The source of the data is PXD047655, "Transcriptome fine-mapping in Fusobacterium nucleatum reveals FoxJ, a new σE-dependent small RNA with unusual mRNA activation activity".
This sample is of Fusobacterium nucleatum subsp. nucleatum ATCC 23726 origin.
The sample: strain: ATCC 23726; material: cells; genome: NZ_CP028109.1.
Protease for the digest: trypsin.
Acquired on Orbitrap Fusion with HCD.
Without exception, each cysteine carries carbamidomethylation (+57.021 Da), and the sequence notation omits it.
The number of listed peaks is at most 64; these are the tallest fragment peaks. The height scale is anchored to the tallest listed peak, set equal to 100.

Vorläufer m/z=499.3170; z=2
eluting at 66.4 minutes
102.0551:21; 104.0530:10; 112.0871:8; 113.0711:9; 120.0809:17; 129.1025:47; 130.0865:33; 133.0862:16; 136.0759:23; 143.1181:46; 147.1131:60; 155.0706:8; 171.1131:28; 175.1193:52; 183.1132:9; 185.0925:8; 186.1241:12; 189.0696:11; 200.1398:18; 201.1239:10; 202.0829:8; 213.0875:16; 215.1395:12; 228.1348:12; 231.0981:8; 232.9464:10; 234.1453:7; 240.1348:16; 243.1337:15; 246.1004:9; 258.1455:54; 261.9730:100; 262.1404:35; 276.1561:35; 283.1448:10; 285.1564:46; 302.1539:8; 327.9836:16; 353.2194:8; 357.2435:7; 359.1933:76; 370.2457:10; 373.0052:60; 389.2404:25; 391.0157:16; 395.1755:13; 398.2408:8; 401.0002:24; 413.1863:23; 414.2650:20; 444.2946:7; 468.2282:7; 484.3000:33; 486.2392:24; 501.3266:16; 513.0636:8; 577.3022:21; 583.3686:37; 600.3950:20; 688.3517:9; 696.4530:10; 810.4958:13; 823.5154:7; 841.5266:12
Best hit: GLNIVGLRR (very high)
Modified residues: none | Calculated monoisotopic mass: 996.6192 Da | Precursor error: +0.2 ppm | Intensity explained: 26% | Cleavages seen: 5 of 8 | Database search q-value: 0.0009 | From protein: Acyl-[acyl-carrier-protein]--UDP-N-acetylglucosamine O-acyltransferase (lpxA, Q8RFU2) | Taxon: Fusobacterium nucleatum | Neutral mass: 996.619 Da | Residues whose order the peaks leave open: G1-L2, G6-R8
Fragment matches: 112.0871 (immonium R-NH3), 143.1181 (a2), 171.1131 (b2), 175.1193 (y1), 285.1564 (b3), 357.2435 (y6^2), 370.2457 (a4), 398.2408 (b4), 414.2650 (y7^2), 484.3000 (y4-NH3), 501.3266 (y4), 583.3686 (y5-NH3), 600.3950 (y5), 696.4530 (y6-NH3), 810.4958 (y7-NH3), 823.5154 (b8)